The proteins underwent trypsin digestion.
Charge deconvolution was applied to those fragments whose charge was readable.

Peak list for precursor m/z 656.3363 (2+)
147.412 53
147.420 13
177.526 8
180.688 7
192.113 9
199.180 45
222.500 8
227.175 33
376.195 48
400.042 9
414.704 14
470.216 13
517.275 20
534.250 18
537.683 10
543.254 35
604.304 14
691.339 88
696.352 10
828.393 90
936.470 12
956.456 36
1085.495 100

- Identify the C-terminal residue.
  Residue: arginine (R).

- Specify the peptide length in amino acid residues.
  A total of 11 residues.

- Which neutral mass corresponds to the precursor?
  Taking the proton mass 1.00728 off the m/z and then multiplying by 2 gives 1310.658 Da.

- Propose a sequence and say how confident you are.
  IIEQHSLDSNR
How sure: near certain

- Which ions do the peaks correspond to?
  199.180 is a2, 227.175 is b2, 376.195 is y3, 414.704 is y7++, 470.216 is y8-NH3++, 534.250 is y9-H2O++, 543.254 is y9++, 604.304 is y5, 691.339 is y6, 828.393 is y7, 936.470 is b8, 956.456 is y8, 1085.495 is y9

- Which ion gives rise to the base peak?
  The annotation at m/z 1085.495 is y9, which stands for the last 9 residues (EQHSLDSNR), charge 1+.